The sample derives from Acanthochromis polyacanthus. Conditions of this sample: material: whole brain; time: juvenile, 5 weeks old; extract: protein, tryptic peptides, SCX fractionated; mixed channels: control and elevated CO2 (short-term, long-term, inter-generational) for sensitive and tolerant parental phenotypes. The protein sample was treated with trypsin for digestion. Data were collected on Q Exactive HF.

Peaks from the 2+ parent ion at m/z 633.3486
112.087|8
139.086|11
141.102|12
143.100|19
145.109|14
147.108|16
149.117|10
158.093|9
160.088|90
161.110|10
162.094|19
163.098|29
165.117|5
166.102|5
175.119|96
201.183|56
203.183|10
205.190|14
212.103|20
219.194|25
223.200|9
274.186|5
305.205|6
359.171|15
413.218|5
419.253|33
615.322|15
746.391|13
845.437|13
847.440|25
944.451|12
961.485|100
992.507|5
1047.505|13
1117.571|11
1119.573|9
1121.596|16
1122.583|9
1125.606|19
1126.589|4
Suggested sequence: [iTRAQ8plex]-NTNPNFVR
Confidence: almost certain
Modifications: an iTRAQ 8-plex tag on the N-terminus
Monoisotopic mass: 1264.6831 Da
Bonds covered: 5 of 7
Precursor neutral mass: 1264.683 Da
Residues the ladder does not order: N3-N5
Interpreted peaks: y1 = 175.119; y2 = 274.186; y6 = 746.391; y7 = 847.440; b1 = 419.253; b5 = 845.437; b6 = 992.507; y1-17 = 158.093; y5-17 = 615.322; PNF internal = 359.171; imm. R-17 = 112.087